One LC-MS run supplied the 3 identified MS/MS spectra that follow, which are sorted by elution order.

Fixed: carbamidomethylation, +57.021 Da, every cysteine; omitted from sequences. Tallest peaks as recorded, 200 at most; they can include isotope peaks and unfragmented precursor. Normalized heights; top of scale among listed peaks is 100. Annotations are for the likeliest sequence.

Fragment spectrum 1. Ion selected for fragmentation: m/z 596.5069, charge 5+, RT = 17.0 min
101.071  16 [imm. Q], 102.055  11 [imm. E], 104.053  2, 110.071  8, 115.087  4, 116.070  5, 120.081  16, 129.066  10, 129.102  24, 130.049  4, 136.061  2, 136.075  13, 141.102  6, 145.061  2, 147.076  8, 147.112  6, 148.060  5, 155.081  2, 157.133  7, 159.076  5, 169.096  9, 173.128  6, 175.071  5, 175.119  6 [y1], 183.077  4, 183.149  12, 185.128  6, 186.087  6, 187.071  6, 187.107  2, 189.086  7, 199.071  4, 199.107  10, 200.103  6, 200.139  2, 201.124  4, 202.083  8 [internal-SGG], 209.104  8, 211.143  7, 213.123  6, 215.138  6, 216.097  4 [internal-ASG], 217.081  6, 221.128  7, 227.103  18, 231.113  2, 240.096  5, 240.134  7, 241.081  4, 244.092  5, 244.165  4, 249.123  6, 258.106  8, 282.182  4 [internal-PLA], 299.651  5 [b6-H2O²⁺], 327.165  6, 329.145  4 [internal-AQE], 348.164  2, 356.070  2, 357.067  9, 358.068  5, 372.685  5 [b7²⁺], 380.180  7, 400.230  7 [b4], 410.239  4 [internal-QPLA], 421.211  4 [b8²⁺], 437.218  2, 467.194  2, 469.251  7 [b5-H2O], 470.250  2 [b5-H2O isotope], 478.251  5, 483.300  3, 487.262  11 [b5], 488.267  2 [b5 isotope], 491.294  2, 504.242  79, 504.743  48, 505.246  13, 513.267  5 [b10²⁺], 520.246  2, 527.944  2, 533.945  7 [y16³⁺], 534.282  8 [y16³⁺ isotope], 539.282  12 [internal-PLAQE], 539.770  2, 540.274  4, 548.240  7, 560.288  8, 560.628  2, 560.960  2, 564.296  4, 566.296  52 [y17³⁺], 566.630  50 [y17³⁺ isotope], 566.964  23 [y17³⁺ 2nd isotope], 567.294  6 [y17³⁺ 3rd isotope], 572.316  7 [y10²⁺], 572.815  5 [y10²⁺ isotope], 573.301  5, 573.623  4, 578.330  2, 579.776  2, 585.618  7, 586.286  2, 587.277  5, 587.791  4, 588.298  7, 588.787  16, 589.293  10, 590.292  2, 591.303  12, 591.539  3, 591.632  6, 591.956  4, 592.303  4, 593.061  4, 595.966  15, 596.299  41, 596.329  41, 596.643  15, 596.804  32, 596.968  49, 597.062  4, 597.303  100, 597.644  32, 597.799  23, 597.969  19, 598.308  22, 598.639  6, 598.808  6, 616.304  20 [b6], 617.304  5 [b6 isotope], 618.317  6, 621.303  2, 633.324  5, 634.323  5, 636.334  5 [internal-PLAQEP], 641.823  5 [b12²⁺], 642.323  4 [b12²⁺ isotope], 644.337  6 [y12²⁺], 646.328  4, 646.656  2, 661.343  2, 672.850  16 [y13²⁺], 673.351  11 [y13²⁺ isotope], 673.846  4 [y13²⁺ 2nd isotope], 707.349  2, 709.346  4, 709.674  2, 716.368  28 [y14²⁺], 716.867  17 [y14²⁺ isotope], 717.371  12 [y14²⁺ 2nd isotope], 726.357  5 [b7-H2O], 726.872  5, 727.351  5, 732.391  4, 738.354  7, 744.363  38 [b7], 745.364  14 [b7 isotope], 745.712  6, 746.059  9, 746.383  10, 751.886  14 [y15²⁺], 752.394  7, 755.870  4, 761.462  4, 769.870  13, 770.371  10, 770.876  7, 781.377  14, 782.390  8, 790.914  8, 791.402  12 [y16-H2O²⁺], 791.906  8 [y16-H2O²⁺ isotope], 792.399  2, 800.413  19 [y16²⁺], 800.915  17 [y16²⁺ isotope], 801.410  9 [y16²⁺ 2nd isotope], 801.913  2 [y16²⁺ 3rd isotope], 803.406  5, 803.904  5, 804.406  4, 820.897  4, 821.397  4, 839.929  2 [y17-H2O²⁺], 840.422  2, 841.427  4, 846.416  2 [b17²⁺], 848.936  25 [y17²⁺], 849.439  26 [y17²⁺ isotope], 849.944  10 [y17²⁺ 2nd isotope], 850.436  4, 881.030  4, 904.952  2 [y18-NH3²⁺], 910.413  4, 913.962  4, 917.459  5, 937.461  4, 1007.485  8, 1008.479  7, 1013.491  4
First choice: RATASEQPLAQEPPASGGSPATTKEQRGR (99%)
Formula: C122H204N42O45
Mass error: +0.5 ppm

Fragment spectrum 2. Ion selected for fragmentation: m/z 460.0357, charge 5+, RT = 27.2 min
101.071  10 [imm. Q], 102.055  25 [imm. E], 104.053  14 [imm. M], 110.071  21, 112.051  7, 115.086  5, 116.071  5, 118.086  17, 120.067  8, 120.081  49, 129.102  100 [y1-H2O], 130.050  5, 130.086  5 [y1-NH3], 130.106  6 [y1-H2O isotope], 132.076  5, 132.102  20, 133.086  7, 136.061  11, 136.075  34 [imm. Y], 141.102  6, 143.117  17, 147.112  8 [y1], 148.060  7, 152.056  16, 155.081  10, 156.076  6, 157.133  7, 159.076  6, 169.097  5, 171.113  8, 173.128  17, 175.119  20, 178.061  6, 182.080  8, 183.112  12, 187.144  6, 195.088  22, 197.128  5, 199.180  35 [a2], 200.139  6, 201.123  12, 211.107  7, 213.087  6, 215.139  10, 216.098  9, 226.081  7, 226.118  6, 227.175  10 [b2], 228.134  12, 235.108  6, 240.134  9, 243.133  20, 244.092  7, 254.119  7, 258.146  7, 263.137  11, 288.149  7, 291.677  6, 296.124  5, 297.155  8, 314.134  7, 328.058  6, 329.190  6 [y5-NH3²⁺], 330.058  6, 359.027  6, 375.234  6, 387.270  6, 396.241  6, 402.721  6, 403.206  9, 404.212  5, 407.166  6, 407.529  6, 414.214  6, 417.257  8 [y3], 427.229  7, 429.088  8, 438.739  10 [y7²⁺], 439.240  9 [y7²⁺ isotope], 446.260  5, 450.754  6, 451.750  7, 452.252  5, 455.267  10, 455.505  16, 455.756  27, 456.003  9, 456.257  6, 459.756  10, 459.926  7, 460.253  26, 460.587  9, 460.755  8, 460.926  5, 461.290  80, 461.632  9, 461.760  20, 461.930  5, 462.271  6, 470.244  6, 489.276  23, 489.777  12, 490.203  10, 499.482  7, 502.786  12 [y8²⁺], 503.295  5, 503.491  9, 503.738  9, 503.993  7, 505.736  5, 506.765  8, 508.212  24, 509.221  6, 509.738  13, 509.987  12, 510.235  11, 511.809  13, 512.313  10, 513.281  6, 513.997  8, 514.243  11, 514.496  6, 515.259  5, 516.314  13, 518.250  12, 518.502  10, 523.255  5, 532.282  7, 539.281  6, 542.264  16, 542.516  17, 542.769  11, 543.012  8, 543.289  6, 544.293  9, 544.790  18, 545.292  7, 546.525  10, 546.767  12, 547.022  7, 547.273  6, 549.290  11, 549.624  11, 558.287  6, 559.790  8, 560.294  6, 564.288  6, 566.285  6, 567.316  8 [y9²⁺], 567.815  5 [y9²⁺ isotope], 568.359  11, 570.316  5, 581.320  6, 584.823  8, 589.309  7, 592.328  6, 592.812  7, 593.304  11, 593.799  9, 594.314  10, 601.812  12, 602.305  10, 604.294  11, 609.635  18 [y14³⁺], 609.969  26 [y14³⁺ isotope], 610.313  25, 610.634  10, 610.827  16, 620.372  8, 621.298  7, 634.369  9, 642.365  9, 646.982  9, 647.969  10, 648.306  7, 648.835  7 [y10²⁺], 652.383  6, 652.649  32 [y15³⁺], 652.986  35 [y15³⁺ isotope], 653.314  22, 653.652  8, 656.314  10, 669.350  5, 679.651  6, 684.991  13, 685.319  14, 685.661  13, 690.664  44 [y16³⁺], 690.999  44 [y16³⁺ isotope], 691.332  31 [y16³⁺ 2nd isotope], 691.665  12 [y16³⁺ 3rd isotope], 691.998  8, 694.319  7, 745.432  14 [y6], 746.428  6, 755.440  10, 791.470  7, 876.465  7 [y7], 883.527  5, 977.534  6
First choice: ILNEMRDQYEKMAEKNRK (99%)
Formula: C96H162N30O31S2
Mass error: -1.8 ppm

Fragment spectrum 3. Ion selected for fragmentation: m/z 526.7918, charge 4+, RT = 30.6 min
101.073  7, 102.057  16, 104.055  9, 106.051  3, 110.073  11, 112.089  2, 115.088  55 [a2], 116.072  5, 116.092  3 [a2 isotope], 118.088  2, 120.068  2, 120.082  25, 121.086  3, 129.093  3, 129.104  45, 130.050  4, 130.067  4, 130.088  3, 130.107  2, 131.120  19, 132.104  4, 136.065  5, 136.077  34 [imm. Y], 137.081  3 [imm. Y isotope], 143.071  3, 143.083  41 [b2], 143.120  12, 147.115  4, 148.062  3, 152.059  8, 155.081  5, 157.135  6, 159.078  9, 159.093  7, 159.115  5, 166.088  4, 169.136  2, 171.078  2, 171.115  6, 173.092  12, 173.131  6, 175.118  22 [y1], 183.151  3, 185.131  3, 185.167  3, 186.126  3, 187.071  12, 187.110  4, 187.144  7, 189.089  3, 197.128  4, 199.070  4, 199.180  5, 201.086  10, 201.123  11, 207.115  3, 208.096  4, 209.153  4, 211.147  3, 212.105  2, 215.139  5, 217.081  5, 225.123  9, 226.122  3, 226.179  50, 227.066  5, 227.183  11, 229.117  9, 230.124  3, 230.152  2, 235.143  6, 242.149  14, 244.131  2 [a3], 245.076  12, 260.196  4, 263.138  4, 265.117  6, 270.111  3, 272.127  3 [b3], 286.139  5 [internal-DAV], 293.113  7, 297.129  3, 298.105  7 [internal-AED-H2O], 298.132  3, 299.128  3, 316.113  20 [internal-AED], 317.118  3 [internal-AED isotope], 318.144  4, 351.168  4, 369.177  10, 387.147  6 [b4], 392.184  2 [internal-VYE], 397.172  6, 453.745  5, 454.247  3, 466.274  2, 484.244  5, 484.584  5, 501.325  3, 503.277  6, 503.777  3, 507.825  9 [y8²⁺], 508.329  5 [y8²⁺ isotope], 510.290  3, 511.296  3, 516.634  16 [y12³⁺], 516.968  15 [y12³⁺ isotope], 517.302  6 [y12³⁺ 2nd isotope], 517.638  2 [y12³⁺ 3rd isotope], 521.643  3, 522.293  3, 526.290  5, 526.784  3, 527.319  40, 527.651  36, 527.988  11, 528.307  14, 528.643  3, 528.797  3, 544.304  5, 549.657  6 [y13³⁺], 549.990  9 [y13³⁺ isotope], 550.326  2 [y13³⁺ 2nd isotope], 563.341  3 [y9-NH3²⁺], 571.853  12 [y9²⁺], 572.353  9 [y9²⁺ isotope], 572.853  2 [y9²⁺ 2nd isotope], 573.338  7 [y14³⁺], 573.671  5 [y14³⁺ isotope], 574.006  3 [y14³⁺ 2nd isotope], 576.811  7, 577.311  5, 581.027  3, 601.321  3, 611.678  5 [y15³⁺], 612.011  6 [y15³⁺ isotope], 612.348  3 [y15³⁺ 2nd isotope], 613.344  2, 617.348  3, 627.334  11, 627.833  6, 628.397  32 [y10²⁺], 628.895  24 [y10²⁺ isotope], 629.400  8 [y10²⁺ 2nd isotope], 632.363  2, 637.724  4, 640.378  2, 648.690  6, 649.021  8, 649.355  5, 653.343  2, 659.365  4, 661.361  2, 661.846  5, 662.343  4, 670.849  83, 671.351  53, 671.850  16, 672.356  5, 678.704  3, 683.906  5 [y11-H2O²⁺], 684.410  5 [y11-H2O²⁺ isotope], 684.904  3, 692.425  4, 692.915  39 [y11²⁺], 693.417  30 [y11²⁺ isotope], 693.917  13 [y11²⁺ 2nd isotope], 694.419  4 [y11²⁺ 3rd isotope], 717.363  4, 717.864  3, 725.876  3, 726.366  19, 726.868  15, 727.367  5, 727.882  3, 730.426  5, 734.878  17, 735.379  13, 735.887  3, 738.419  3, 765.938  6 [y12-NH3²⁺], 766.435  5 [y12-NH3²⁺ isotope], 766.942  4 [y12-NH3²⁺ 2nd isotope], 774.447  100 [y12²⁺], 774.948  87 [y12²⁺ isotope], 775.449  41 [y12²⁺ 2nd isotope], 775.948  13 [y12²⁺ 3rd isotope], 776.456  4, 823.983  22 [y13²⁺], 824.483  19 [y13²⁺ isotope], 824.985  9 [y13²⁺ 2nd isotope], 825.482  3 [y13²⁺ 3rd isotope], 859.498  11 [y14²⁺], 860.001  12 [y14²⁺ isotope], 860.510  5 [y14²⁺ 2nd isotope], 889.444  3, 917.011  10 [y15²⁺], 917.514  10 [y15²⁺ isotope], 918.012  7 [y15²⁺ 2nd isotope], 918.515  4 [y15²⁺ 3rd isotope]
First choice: AAEDAVYELQSKRLLLER (99%)
Formula: C92H154N26O30
Mass error: +2.7 ppm

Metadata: This sample is of Homo sapiens origin. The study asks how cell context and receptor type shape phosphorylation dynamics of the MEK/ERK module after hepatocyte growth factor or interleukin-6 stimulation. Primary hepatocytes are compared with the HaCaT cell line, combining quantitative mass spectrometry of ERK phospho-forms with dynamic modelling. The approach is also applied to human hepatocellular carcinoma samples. The proteins were cleaved with trypsin. Ions fragmented via HCD.